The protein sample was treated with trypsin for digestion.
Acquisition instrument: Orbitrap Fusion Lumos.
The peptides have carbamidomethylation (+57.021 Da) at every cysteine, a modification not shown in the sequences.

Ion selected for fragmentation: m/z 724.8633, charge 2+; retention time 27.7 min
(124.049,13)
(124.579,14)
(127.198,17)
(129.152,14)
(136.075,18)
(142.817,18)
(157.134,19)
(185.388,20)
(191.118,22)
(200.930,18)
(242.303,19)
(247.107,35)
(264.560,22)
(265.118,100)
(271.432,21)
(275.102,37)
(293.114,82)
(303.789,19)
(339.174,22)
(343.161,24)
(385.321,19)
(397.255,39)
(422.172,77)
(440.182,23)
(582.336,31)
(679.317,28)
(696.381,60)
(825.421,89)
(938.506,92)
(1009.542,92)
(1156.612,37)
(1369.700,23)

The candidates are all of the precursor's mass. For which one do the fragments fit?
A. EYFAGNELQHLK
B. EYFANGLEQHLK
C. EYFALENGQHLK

Selected: C, EYFALENGQHLK.

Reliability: 0.99
Assigned peaks: 136.075 is immonium Y, 265.118 is a2, 275.102 is b2-H2O, 293.114 is b2, 397.255 is y3, 422.172 is b3-H2O, 440.182 is b3, 582.336 is y5, 696.381 is y6, 825.421 is y7, 938.506 is y8, 1009.542 is y9, 1156.612 is y10